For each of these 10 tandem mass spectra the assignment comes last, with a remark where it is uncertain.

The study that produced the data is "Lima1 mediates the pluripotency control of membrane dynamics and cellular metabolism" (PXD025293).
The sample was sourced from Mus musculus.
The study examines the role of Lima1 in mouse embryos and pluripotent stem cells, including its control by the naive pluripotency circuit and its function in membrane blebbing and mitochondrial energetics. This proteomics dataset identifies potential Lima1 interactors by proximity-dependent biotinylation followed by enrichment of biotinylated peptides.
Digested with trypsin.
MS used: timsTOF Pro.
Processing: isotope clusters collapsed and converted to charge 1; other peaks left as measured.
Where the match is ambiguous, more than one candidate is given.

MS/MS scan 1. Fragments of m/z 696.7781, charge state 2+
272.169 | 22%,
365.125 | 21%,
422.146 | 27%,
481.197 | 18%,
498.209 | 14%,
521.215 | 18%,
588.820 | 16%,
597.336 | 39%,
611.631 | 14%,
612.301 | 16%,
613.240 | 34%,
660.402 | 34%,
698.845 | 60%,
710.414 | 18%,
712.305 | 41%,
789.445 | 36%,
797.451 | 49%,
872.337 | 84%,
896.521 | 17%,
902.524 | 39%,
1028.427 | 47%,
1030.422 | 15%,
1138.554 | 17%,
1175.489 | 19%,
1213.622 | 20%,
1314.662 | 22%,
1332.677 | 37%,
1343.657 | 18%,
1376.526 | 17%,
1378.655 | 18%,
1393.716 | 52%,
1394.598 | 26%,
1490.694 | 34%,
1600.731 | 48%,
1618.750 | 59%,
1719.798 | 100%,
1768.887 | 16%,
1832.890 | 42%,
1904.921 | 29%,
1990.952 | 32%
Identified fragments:
498.209 → y3
613.240 → y4
712.305 → y5
872.337 → y6
1028.427 → y8
1175.489 → y9
365.125 → b3
422.146 → b4
521.215 → b5
Likeliest peptide: C[+57.0215]GFGVC[+57.0215]VDC[+57.0215]YR - secure
Modified residues: carbamidomethylation on C1, carbamidomethylation on C6 and carbamidomethylation on C9
Chemical formula: C57H85N17O18S3
Residues the ladder does not order: C1-G2, C9-R11

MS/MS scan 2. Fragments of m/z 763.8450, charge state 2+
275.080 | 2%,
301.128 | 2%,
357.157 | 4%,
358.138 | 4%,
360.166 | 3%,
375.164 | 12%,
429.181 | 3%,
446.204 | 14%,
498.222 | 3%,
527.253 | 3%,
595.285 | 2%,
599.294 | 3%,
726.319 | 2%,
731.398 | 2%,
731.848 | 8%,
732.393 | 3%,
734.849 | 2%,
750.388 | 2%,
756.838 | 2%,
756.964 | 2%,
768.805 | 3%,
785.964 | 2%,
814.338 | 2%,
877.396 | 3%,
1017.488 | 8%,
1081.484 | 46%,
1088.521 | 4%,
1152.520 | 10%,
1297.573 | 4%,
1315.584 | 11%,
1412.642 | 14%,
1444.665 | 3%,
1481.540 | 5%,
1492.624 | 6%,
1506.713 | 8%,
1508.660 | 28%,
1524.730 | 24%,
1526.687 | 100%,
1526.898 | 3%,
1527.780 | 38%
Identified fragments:
599.294 → y4
1081.484 → y8
1152.520 → y9
1315.584 → y10
1412.642 → y11
375.164 → b3
446.204 → b4
1017.488 → y8-CH4SO
1088.521 → y9-CH4SO
1297.573 → y10-H2O
357.157 → b3-H2O
358.138 → b3-NH3
731.848 → p-CH4SO^2+
1526.687 → p
Likeliest peptide: NPYAPTM[+15.9949]HFNYR - probable
Modified residues: oxidation on M7
Chemical formula: C69H95N19O19S
Residues the ladder does not order: P5-H8, F9-R12

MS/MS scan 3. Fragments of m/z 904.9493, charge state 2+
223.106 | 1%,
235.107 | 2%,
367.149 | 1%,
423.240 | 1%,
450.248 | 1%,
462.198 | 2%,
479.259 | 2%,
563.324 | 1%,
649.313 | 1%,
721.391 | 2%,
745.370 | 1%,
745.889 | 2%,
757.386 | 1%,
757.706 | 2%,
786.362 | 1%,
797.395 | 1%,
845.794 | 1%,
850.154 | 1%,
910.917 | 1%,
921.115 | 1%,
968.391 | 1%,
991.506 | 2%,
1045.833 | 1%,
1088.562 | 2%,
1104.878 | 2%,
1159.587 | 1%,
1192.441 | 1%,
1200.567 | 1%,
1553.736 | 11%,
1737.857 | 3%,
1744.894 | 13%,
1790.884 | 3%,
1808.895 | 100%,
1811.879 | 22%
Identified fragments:
479.259 → y4
721.391 → y6
1553.736 → y13
1737.857 → y15
450.248 → b5
563.324 → b6
797.395 → b8
1808.895 → p
Likeliest peptide: AAIHGLSM[+15.9949]YQEIGFQK - probable
Modified residues: oxidation on M8
Chemical formula: C81H125N21O24S
Residues the ladder does not order: A2-I3, H4-G5, S7-M8, Y9-Q10, E11-I12, G13-K16

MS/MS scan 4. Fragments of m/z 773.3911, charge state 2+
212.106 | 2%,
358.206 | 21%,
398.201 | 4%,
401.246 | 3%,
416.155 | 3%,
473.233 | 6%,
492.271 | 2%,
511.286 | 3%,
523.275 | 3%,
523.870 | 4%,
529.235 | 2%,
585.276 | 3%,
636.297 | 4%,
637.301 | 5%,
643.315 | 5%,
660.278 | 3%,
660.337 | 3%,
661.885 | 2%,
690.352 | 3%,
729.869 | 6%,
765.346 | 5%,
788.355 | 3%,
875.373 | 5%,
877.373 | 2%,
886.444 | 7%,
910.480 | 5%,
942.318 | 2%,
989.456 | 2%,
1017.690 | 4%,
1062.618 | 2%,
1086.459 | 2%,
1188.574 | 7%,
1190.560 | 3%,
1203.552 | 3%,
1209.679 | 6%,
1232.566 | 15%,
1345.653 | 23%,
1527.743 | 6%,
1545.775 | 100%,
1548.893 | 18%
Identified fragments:
358.206 → y3
473.233 → y4
636.297 → y5
886.444 → y7
1232.566 → y10
1345.653 → y11
729.869 → y12^2+
401.246 → b4
660.337 → b6
910.480 → b8
1188.574 → b10
643.315 → b11^2+
511.286 → b5-H2O
1545.775 → p
416.155 → HYD internal
529.235 → LHYD internal
Likeliest peptide: SLLSQMLHYDPNK - secure
Modified residues: none
Chemical formula: C68H108N18O21S
Residues the ladder does not order: Q5-M6, L7-H8, N12-K13

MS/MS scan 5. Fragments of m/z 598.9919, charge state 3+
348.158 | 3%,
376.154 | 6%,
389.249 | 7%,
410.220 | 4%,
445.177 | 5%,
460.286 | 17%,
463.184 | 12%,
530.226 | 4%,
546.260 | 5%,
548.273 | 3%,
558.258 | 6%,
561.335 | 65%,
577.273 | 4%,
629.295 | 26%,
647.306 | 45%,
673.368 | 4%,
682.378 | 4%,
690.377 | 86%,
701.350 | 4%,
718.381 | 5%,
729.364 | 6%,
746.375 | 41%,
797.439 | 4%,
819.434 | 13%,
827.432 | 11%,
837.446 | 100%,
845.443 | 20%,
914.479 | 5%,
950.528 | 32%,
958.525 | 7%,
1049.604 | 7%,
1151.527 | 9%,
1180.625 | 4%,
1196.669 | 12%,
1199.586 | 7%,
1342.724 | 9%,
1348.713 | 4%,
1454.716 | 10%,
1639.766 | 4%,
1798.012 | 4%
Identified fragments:
389.249 → y3
460.286 → y4
561.335 → y5
690.377 → y6
837.446 → y7
950.528 → y8
1049.604 → y9
348.158 → b3
463.184 → b4
647.306 → b6
746.375 → b7
845.443 → b8
958.525 → b9
819.434 → y7-H2O
410.220 → y7-H2O^2+
445.177 → b4-H2O
558.258 → b5-H2O
629.295 → b6-H2O
682.378 → b7-CH4SO
827.432 → b8-H2O
1342.724 → b13-CH4SO
718.381 → a7
376.154 → M[+15.9949]DL internal
Likeliest peptide: TVM[+15.9949]DLAVVLFETATLR - secure
Modified residues: oxidation on M3
Chemical formula: C80H135N19O25S
Residues the ladder does not order: T1-M3, L5-A6, T14-R16

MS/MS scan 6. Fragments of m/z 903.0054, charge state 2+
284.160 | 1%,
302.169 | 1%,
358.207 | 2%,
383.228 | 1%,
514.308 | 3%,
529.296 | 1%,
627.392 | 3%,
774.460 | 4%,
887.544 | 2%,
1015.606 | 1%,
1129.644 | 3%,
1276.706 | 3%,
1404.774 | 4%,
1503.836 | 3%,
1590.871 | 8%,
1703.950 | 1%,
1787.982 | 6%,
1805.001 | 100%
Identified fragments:
358.207 → y3
514.308 → y4
627.392 → y5
774.460 → y6
887.544 → y7
1015.606 → y8
1129.644 → y9
1276.706 → y10
1404.774 → y11
1503.836 → y12
1590.871 → y13
1703.950 → y14
302.169 → b3
529.296 → b5
284.160 → b3-H2O
383.228 → b4-H2O
1805.001 → p
Likeliest peptide: TISVQFNQLFLRPNK - secure
Modified residues: none
Chemical formula: C83H133N23O22
Residues the ladder does not order: P13-K15

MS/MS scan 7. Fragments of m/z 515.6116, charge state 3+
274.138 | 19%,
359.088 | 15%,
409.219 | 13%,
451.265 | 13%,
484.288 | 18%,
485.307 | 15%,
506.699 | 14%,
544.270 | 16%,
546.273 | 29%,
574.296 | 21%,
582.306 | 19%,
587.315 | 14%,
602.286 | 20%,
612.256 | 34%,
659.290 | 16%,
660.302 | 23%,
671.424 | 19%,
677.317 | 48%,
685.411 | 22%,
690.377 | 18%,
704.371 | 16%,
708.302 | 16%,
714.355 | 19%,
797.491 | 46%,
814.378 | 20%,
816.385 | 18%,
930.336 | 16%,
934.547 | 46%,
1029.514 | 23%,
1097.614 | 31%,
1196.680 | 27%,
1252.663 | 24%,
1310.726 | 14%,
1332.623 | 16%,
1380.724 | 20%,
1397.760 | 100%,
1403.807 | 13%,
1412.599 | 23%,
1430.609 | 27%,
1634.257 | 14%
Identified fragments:
484.288 → y4
797.491 → y7
934.547 → y8
1097.614 → y9
1196.680 → y10
1310.726 → y11
1397.760 → y12
690.377 → y12-H2O^2+
451.265 → HLSI internal
Likeliest peptide: FSNVYHLSIHISK - secure
Modified residues: none
Chemical formula: C72H109N19O19
Residues the ladder does not order: L7-I9, H10-K13

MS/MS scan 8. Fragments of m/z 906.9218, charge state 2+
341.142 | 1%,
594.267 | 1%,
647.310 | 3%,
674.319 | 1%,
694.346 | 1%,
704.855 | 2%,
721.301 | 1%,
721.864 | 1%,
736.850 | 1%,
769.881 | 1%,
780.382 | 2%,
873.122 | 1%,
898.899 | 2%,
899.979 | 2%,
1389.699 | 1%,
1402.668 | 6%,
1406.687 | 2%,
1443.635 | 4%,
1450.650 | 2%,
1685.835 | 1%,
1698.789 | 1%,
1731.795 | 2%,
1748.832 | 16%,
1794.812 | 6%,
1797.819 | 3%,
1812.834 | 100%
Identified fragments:
647.310 → y5
736.850 → y12^2+
1698.789 → y14
341.142 → b3
704.855 → y12-CH4SO^2+
1812.834 → p
Likeliest peptide: NPEISHM[+15.9949]LNNPDIM[+15.9949]R - uncertain

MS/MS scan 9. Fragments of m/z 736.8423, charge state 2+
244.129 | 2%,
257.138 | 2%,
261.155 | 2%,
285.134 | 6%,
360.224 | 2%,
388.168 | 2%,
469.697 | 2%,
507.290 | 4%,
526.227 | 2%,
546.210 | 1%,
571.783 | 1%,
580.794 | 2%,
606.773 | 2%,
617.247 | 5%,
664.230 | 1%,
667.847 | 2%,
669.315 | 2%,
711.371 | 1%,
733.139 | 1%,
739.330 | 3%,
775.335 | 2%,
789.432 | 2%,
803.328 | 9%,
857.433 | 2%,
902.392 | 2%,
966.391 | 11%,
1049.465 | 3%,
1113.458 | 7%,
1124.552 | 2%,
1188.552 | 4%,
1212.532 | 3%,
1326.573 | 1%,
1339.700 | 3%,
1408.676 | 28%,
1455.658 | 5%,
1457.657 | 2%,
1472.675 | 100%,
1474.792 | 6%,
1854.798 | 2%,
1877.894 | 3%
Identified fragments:
261.155 → y2
360.224 → y3
507.290 → y4
1188.552 → y10
285.134 → b2
546.210 → b5
617.247 → b6
803.328 → b7
966.391 → b8
1113.458 → b9
1212.532 → b10
606.773 → b10^2+
1326.573 → b11
244.129 → y2-NH3
1124.552 → y10-CH4SO
739.330 → b7-CH4SO
902.392 → b8-CH4SO
1049.465 → b9-CH4SO
257.138 → a2
775.335 → a7
1472.675 → p
Likeliest peptide: HFGGM[+15.9949]AWYFVNK - secure
Modified residues: oxidation on M5
Chemical formula: C71H93N17O16S
Residues the ladder does not order: H1-F2, G3-M5

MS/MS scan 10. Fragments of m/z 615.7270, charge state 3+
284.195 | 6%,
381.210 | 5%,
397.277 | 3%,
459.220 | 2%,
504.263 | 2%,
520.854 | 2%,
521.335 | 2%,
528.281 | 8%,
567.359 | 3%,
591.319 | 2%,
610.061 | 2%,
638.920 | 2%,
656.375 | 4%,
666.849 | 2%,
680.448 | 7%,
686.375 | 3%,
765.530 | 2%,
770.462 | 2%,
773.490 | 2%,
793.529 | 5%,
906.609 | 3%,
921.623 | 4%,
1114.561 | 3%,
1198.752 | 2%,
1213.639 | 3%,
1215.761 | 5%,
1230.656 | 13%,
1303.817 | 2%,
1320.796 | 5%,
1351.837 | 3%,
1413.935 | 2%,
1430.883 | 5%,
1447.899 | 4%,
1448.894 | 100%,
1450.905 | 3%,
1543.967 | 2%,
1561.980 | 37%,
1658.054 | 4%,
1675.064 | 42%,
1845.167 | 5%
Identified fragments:
381.210 → y3
528.281 → y4
656.375 → y5
1351.837 → y11
1448.894 → y12
1561.980 → y13
521.335 → y13^3+
1675.064 → y14
284.195 → b3
397.277 → b4
1430.883 → y12-H2O
1543.967 → y13-H2O
1845.167 → p
567.359 → PVRTL internal
680.448 → PVRTLL internal
Likeliest peptide: GLLLPVRTLLIKFFSK - probable
Modified residues: none
Chemical formula: C91H153N21O19
Residues the ladder does not order: G1-L2, V6-I11, F14-K16